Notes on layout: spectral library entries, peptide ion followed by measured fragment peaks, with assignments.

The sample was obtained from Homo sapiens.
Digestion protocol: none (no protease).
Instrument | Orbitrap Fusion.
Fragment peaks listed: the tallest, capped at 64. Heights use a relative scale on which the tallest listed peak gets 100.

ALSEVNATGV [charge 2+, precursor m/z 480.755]
mz:84.044 y:9 assignment:E-18 immonium; mz:86.096 y:100 assignment:L/I immonium; mz:102.055 y:9 assignment:E immonium; mz:118.086 y:52 assignment:y1; mz:120.081 y:10;
mz:129.102 y:42; mz:132.102 y:31; mz:143.118 y:22; mz:146.590 y:9; mz:146.598 y:20;
mz:146.607 y:28; mz:146.624 y:22; mz:146.633 y:12; mz:146.640 y:7; mz:146.648 y:7;
mz:157.097 y:9 assignment:y2-18; mz:157.134 y:67 assignment:a2; mz:159.077 y:11 assignment:internal-TG; mz:171.113 y:15; mz:173.129 y:13 assignment:internal-LS-28;
mz:175.108 y:86 assignment:y2; mz:185.129 y:36 assignment:b2; mz:186.088 y:12 assignment:internal-NA; mz:199.072 y:9 assignment:internal-SE-18; mz:201.124 y:13 assignment:internal-LS;
mz:217.082 y:20 assignment:internal-SE; mz:219.134 y:41; mz:272.161 y:7 assignment:b3; mz:276.156 y:22 assignment:y3; mz:284.198 y:7;
mz:316.152 y:11 assignment:internal-SEV; mz:347.193 y:14 assignment:y4; mz:383.193 y:7 assignment:b4-18; mz:401.204 y:11 assignment:b4; mz:413.240 y:8;
mz:443.227 y:7 assignment:y5-18; mz:461.237 y:33 assignment:y5; mz:472.279 y:7 assignment:a5; mz:500.273 y:31 assignment:b5; mz:501.232 y:9;
mz:527.284 y:7; mz:537.243 y:10; mz:560.307 y:10 assignment:y6; mz:596.305 y:8 assignment:b6-18; mz:614.316 y:22 assignment:b6;
mz:685.353 y:21 assignment:b7; mz:725.348 y:10; mz:726.334 y:10; mz:743.359 y:19; mz:758.371 y:13 assignment:y8-18;
mz:768.387 y:18 assignment:b8-18; mz:769.380 y:15 assignment:b8-17; mz:773.371 y:9; mz:776.381 y:21 assignment:y8; mz:786.400 y:46 assignment:b8;
mz:791.382 y:10; mz:812.381 y:14; mz:813.366 y:10; mz:825.415 y:36 assignment:b9-18; mz:826.402 y:12 assignment:b9-17;
mz:830.391 y:21; mz:843.423 y:27 assignment:b9; mz:942.490 y:37; mz:943.482 y:13
Certainty: almost certain

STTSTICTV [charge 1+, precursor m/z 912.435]
mz:143.080 y:19; mz:161.091 y:25 assignment:a2; mz:171.076 y:66; mz:173.477 y:9; mz:173.487 y:36;
mz:185.091 y:13 assignment:internal-TT-18; mz:187.143 y:13; mz:189.086 y:29 assignment:b2; mz:203.102 y:9 assignment:internal-TT; mz:205.064 y:8 assignment:internal-CT;
mz:217.101 y:16 assignment:internal-IC; mz:219.134 y:10 assignment:y2; mz:226.118 y:16; mz:227.103 y:9; mz:236.103 y:10;
mz:238.155 y:11; mz:254.113 y:58; mz:266.150 y:9; mz:272.124 y:100; mz:284.160 y:18;
mz:290.134 y:20 assignment:b3; mz:318.148 y:13 assignment:internal-TIC; mz:337.152 y:8; mz:341.145 y:19; mz:349.189 y:7;
mz:355.161 y:9; mz:359.156 y:20 assignment:b4-18; mz:367.198 y:10; mz:385.208 y:20; mz:389.146 y:8;
mz:405.181 y:11 assignment:internal-STIC; mz:406.172 y:28; mz:407.156 y:13; mz:424.183 y:59; mz:442.193 y:87;
mz:460.203 y:55 assignment:b5-18; mz:478.215 y:23 assignment:b5; mz:488.218 y:9; mz:510.253 y:9; mz:519.256 y:11;
mz:536.276 y:11 assignment:y5; mz:537.268 y:30; mz:545.202 y:10; mz:555.277 y:75; mz:573.288 y:88 assignment:b6-18;
mz:591.299 y:100 assignment:b6; mz:623.308 y:13 assignment:y6; mz:640.275 y:8; mz:658.287 y:27; mz:669.838 y:22;
mz:676.295 y:38 assignment:b7-18; mz:680.823 y:12; mz:694.308 y:69 assignment:b7; mz:698.797 y:13; mz:700.295 y:20;
mz:724.355 y:7 assignment:y7; mz:741.324 y:10; mz:759.335 y:39; mz:773.523 y:8; mz:777.344 y:60 assignment:b8-18;
mz:795.355 y:95 assignment:b8; mz:858.403 y:16; mz:876.413 y:28; mz:894.424 y:86 assignment:parent-18
Certainty: almost certain

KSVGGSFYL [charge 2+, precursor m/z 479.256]
mz:84.080 y:11 assignment:K-17 immonium; mz:86.096 y:33 assignment:L/I immonium; mz:91.054 y:2; mz:110.071 y:1; mz:119.049 y:3;
mz:120.081 y:12 assignment:F immonium; mz:129.102 y:5; mz:132.102 y:34 assignment:y1; mz:136.076 y:62 assignment:Y immonium; mz:173.486 y:2;
mz:235.119 y:2; mz:247.144 y:1; mz:279.182 y:1; mz:283.142 y:2; mz:295.165 y:14 assignment:y2;
mz:297.192 y:1 assignment:b3-18; mz:301.150 y:1 assignment:internal-SVGG; mz:303.145 y:1; mz:315.203 y:2 assignment:b3; mz:331.141 y:1;
mz:349.152 y:1 assignment:internal-GGSF; mz:372.225 y:1 assignment:b4; mz:429.247 y:2 assignment:b5; mz:448.219 y:2; mz:461.246 y:1;
mz:498.268 y:3 assignment:b6-18; mz:516.279 y:6 assignment:b6; mz:593.273 y:1; mz:617.339 y:1; mz:627.326 y:2;
mz:634.318 y:1; mz:635.351 y:5 assignment:a7; mz:643.309 y:1 assignment:y6; mz:645.335 y:9 assignment:b7-18; mz:663.347 y:57 assignment:b7;
mz:798.415 y:15 assignment:a8; mz:808.400 y:6 assignment:b8-18; mz:826.410 y:100 assignment:b8; mz:911.500 y:3; mz:939.493 y:5;
mz:957.506 y:36 assignment:parent
Certainty: almost certain

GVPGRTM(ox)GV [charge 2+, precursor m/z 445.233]
mz:91.057 y:6; mz:129.102 y:10 assignment:a2; mz:157.097 y:3 assignment:b2; mz:167.056 y:6; mz:225.043 y:2;
mz:341.019 y:1; mz:342.997 y:3; mz:359.029 y:26; mz:429.089 y:16; mz:447.100 y:1;
mz:467.273 y:2 assignment:b5; mz:495.268 y:1; mz:552.290 y:2; mz:559.266 y:2 assignment:internal-PGRTM(ox); mz:570.300 y:3;
mz:572.316 y:6 assignment:y6-64; mz:616.287 y:2 assignment:internal-PGRTM(ox)G; mz:634.298 y:3; mz:636.314 y:5 assignment:y6; mz:669.369 y:20 assignment:y7-64;
mz:687.360 y:2 assignment:a7; mz:715.355 y:1 assignment:b7; mz:733.366 y:100 assignment:y7; mz:889.456 y:6 assignment:parent
Certainty: almost certain